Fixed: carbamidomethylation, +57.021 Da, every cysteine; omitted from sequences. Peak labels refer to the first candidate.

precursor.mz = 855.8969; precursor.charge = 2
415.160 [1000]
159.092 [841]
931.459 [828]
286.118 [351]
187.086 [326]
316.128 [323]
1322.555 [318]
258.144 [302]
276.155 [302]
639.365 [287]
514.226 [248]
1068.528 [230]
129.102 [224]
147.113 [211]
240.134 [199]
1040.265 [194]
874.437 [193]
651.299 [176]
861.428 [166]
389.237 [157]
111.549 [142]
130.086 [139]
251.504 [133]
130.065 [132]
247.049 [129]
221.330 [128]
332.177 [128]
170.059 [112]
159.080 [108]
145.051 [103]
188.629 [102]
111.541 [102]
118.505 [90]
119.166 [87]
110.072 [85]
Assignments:
y1 +K: 147.113
y2 +E: 276.155
y3 +I: 389.237
y8: 874.437
y9 +G: 931.459
y10 +H: 1068.528
b2 +(+42.01)-GW: 286.118
b3 +E: 415.160
b4 +V: 514.226
b12: 1322.555
y1-H2O: 129.102
y1-NH3: 130.086
y2-H2O: 258.144
internal WE: 316.128
immonium H: 110.072
immonium W: 159.092
Putative IDs:
1. (+42.01)-GWEVEHGGNGWAIEK (near certain)
Chemical formula: C77H107N21O24; Error: -0.3 ppm; Protein match: F-box only protein 17 (FBXO17, Q96EF6); Position in protein: 121-135; Measured neutral mass: 1709.779 Da; Order taken from the database: G1-W2, G8-A12

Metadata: Species of origin: Homo sapiens. The peptides come from proteins digested with trypsin. Fragmentation technique: HCD.